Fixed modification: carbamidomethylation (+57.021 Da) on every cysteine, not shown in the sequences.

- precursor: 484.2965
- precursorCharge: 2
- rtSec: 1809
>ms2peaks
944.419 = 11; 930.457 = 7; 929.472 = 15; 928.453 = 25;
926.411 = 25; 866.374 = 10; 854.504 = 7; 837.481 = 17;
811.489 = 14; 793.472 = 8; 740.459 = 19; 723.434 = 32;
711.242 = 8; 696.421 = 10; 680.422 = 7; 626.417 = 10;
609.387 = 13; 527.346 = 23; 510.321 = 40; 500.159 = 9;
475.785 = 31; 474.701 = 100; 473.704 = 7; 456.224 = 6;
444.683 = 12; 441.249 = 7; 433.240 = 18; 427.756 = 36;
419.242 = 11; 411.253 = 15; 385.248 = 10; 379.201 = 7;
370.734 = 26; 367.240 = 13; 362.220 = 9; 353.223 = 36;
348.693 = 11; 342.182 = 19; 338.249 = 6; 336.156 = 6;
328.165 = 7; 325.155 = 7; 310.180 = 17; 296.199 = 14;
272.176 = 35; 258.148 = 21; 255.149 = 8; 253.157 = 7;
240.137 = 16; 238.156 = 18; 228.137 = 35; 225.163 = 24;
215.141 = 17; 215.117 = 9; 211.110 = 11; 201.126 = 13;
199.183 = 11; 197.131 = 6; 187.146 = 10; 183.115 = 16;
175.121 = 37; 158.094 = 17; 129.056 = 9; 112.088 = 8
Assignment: LNNVVRPR - 0.99
Modifications: none
Chemical formula: C41H74N16O11
Precursor error: +6.3 ppm
Share of listed intensity explained: 47%
Protein: Protein HTATIP2 (HTATIP2, Q9BUP3)
Protein positions: 211-218
Species: Homo sapiens
Neutral mass: 966.578 Da
Order not shown by the fragments: V5-R6
Peak annotations: 112.09 [imm(R-NH3)], 158.09 [y1-NH3], 175.12 [y1], 211.11 [b2-NH3], 228.14 [b2], 255.15 [y2-NH3], 272.18 [y2], 325.16 [b3-NH3], 328.17 [internal NNV], 342.18 [b3], 362.22 [y6-NH3 2+], 370.73 [y6 2+], 411.25 [y3-NH3], 419.24 [y7-NH3 2+], 427.76 [y7 2+], 441.25 [b4], 475.79 [parent-NH3 2+], 510.32 [y4-NH3], 527.35 [y4], 609.39 [y5-NH3], 626.42 [y5], 696.42 [b6], 723.43 [y6-NH3], 740.46 [y6], 793.47 [b7], 837.48 [y7-NH3], 854.50 [y7]

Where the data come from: The sample analysed here came from Homo sapiens. Fragmentation was done with HCD.